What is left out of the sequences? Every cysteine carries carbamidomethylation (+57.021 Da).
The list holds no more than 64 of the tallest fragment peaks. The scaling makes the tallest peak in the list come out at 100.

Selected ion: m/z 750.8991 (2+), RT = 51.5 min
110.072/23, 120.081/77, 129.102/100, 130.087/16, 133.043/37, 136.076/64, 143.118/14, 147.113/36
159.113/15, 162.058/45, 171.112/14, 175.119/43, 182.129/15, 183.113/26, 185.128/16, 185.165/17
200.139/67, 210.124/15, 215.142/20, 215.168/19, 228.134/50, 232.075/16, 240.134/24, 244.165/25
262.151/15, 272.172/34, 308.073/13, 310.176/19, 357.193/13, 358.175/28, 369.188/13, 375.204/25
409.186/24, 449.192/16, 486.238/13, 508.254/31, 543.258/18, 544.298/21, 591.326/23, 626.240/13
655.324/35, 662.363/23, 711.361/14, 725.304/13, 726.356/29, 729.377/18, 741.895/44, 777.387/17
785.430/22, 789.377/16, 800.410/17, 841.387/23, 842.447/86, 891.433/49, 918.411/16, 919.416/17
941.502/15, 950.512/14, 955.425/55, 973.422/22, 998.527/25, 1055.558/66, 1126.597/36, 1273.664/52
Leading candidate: QVFAGGVGGSNAALPR - high, 99%
Formula: C65H105N21O20
Precursor error: -0.6 ppm
Share of listed intensity explained: 39%
Residues the ladder does not order: Q1-V2, G6-V7, G9-L14
Annotation: 120.081 (imm. F), 175.119 (y1+), 200.139 (a2+), 210.124 (b2-H2O+), 228.134 (b2+), 272.172 (y2+), 357.193 (b3-H2O+), 358.175 (b3-NH3+), 375.204 (b3+), 486.238 (b5-NH3+), 543.258 (b6-NH3+), 741.895 (precursor-H2O++), 785.430 (y8+), 842.447 (y9+), 998.527 (y11+), 1055.558 (y12+), 1126.597 (y13+), 1273.664 (y14+)
Probable co-eluting peptide: EKGVDTVACM[+15.9949]SVNDAFVM[+15.9949]SR (3+), giving 262.151 (y2+), 409.186 (y3+), 508.254 (y4+), 655.324 (y5+), 726.356 (y6+), 729.377 (b7+), 800.410 (b8+), 841.387 (y7+), 955.425 (y8+)

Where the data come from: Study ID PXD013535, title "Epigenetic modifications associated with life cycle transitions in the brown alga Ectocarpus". Sample source (organism): Ectocarpus siliculosus. Sample details: strain: Ec32; material: histones from isolated nuclei; extract: acid-extracted histones, SDS-PAGE gel band, protease digest. The digesting enzyme was trypsin. Fragmentation was carried out by HCD, with Q Exactive HF-X as the instrument.